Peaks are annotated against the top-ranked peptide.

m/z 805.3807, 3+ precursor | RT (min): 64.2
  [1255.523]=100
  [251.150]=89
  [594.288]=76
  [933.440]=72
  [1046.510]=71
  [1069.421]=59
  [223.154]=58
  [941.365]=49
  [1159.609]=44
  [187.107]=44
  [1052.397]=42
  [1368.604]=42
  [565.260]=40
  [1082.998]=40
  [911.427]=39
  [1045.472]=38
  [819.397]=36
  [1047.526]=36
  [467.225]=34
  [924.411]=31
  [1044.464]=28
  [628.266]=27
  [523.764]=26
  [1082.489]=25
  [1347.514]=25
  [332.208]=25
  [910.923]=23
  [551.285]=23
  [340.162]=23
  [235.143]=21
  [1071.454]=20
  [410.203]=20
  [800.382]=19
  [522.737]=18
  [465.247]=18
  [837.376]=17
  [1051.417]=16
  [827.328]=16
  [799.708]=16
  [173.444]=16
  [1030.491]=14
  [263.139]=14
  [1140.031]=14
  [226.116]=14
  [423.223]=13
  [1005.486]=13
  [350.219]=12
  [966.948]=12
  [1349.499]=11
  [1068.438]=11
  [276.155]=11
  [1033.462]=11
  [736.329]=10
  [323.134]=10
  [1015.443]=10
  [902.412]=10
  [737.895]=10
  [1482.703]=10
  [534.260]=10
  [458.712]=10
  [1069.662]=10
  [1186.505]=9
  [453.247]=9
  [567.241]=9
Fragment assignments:
y(2) +EK	276.155
y(3) +F	423.223
y(4) +Q	551.285
y(6) +C(+58.01)D	827.328
y(7) +N	941.365
y(8) +Q	1069.421
y(9) +K(+58.01)	1255.523
y(9)²⁺	628.266
y(10) +I	1368.604
y(14)²⁺	910.923
y(17)²⁺ +VDE	1082.489
b(2) +HL	251.150
b(3) +V	350.219
b(4) +D	465.247
b(5) +E	594.288
b(7) +PQ	819.397
b(7)²⁺	410.203
b(8) +N	933.440
b(8)²⁺	467.225
b(9) +L	1046.510
b(9)²⁺	523.764
b(10) +I	1159.609
y(4)-NH3	534.260
y(8)-H2O	1051.417
y(8)-NH3	1052.397
y(14)-NH3²⁺	902.412
y(15)-NH3²⁺	966.948
b(3)-H2O	332.208
b(8)-NH3²⁺	458.712
a(2)	223.154
prec-NH3³⁺	799.708
int(PQ)	226.116
int(PQN)	340.162
int(PQNL)	453.247
y(14)²⁺ M+1	911.427
y(17)²⁺ M+1	1082.998
Possible identities:
- HLVDEPQNLIK(+58.01)QNC(+58.01)DQFEK, moderate
Precursor neutral mass: 2413.120 Da

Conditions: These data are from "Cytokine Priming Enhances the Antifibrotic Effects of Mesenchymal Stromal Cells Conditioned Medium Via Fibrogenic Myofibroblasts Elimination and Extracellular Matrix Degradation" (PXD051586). Sampled organism(s): Homo sapiens. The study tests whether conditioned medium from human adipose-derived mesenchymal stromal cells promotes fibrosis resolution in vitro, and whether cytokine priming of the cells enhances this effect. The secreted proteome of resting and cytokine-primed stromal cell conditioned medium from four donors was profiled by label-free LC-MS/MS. Recorded for this sample: strain: adipose-derived mesenchymal stromal cells; material: conditioned medium; treatment: none (resting); extract: proteins retained on 3 kDa filter. Proteolytic enzyme: trypsin. The spectra were recorded on Orbitrap Fusion.